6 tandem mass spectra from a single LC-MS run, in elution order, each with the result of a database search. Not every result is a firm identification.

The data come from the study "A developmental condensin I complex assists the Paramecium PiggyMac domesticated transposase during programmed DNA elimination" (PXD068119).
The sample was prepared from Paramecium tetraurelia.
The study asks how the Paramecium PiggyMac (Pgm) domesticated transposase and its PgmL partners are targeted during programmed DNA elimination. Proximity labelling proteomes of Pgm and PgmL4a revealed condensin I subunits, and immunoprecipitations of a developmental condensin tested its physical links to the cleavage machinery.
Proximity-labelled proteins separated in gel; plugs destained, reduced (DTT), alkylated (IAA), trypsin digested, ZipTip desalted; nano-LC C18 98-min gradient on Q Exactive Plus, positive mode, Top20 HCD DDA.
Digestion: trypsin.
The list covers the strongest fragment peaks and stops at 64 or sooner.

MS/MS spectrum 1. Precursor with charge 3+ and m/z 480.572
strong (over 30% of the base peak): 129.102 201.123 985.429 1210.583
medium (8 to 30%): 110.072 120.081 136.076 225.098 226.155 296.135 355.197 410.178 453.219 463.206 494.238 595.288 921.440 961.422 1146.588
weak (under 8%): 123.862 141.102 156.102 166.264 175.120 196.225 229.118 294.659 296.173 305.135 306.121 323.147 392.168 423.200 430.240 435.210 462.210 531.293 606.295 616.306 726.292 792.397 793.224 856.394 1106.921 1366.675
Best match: DIPKENFTAM(ox)TR at M+1
Confidence: secure
Explained intensity: 57%
Cleavages seen: 7 of 11
Assignments:
175.120 → y1
423.200 → y3
494.238 → y4
595.288 → y5
856.394 → y7
985.429 → y8
1210.583 → y10
229.118 → b2
430.240 → y4-CH4SO
792.397 → y7-CH4SO
921.440 → y8-CH4SO
1146.588 → y10-CH4SO
201.123 → a2
226.155 → int(PK)
355.197 → int(PKE)
616.306 → int(PKENF)
120.081 → imm(F)

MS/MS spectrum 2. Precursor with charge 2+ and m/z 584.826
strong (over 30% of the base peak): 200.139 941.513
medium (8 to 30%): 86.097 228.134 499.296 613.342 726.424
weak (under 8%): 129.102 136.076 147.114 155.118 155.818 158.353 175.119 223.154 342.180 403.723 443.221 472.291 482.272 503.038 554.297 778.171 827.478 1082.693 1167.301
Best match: (cam)-GINTLNPQVR
Confidence: favoured
Assignments:
175.119 → y1
499.296 → y4
613.342 → y5
726.424 → y6
827.478 → y7
941.513 → y8
228.134 → b2
342.180 → b3
443.221 → b4
482.272 → y4-NH3
200.139 → a2
86.097 → imm(L/I)

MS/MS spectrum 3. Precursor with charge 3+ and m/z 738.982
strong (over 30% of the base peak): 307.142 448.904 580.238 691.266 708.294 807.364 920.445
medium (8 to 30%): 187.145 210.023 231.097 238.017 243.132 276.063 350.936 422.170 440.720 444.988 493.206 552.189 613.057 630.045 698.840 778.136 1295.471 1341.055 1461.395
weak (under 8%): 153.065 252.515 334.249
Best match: LTATNEC(cam)DC(cam)TEIVQSADC(cam)K
Confidence: probable
Explained intensity: 70%
Cleavages seen: 7 of 18
Assignments:
307.142 → y2
422.170 → y3
493.206 → y4
580.238 → y5
708.294 → y6
807.364 → y7
920.445 → y8
1295.471 → b11
691.266 → y6-NH3
187.145 → a2
231.097 → int(TE)
243.132 → int(EI)
276.063 → int(C(cam)D)

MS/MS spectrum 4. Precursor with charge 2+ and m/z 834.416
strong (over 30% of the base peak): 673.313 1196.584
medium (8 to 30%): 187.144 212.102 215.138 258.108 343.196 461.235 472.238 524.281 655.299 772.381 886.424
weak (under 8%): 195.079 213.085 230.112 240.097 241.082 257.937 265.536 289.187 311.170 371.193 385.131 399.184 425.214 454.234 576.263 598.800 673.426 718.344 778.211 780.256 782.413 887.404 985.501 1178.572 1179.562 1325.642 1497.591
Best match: TIQEPNVNVPN(deam)GDAAK
Confidence: secure
Explained intensity: 93%
Cleavages seen: 10 of 15
Protein match: Chromosome undetermined scaffold_14, whole genome shotgun sequence (GSPATT00005980001, A0C010)
Assignments:
289.187 → y3
461.235 → y5
576.263 → y6
673.313 → y7
772.381 → y8
886.424 → y9
985.501 → y10
1196.584 → y12
598.800 → y12 2+
1325.642 → y13
215.138 → b2
343.196 → b3
472.238 → b4
782.413 → b7
655.299 → y7-H2O
1178.572 → y12-H2O
1179.562 → y12-NH3
718.344 → y14-H2O 2+
454.234 → b4-H2O
187.144 → a2
212.102 → int(PN)
213.085 → int(PN(deam))
230.112 → int(QE-CO)
240.097 → int(QE-H2O)
258.108 → int(QE)
311.170 → int(PNV)
371.193 → int(IQE)
425.214 → int(PNVN)
524.281 → int(PNVNV)

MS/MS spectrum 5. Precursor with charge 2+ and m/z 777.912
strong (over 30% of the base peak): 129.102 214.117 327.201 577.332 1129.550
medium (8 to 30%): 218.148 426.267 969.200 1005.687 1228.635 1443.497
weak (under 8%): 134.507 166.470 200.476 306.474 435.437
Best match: (cam)-VGLVSSTNYPYVAK
Confidence: uncertain
Assignments:
218.148 → y2
577.332 → y5
1129.550 → y10
1228.635 → y11
214.117 → b2
327.201 → b3
426.267 → b4
129.102 → a1

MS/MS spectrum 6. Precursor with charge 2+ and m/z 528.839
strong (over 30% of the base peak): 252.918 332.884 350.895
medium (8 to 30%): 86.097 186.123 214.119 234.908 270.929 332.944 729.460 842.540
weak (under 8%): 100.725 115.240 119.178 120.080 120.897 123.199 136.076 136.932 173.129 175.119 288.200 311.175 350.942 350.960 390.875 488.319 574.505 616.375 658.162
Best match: NVILQSLIR at M+1
Confidence: probable
Explained intensity: 20%
Cleavages seen: 6 of 8
Assignments:
175.119 → y1
288.200 → y2
488.319 → y4
616.375 → y5
729.460 → y6
842.540 → y7
214.119 → b2
186.123 → a2
86.097 → imm(L/I)